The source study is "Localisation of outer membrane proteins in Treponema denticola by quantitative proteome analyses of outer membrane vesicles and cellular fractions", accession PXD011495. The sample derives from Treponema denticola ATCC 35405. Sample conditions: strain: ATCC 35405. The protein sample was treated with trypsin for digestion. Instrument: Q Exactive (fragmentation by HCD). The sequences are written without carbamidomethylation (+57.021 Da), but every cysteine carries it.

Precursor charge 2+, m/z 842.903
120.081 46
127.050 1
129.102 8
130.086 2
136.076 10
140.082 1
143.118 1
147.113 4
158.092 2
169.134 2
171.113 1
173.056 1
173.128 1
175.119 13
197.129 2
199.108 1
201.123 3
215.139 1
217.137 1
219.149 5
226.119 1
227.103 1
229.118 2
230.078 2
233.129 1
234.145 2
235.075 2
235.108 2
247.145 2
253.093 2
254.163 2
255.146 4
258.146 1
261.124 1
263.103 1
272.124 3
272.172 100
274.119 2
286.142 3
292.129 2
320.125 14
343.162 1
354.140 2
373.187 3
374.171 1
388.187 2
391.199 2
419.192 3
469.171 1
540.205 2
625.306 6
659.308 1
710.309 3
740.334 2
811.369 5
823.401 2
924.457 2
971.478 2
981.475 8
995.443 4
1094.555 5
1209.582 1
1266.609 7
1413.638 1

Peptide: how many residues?
Peptide length = 16 residues.

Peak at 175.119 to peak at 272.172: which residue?
Observed 97.053, residue mass 97.053, matched to proline (P).

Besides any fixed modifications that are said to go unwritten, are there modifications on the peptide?
No modification to report.

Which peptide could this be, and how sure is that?
GDFVGDLGLADTHDPR [very high, 99%]

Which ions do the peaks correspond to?
175.119 is y1 | 272.172 is y2 | 625.306 is y5 | 740.334 is y6 | 811.369 is y7 | 924.457 is y8 | 981.475 is y9 | 1094.555 is y10 | 1209.582 is y11 | 1266.609 is y12 | 173.056 is b2 | 320.125 is b3 | 419.192 is b4 | 1413.638 is b14 | 158.092 is y1-NH3 | 254.163 is y2-H2O | 255.146 is y2-NH3 | 292.129 is a3 | 391.199 is a4 | 143.118 is internal-LG-CO | 171.113 is internal-LG | 201.123 is internal-DL-CO | 219.149 is internal-FV-CO | 229.118 is internal-DL | 235.108 is internal-DF-CO | 247.145 is internal-FV | 253.093 is internal-HD | 263.103 is internal-DF | 272.124 is internal-VGD | 286.142 is internal-GDL | 343.162 is internal-GDLG | 354.140 is internal-DTH | 469.171 is internal-DTHD | 120.081 is immonium F

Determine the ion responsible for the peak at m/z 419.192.
That peak, m/z 419.192, is b4: the first 4 residues (GDFV), charge 1+.

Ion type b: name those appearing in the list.
b2, b3, b4 and b14.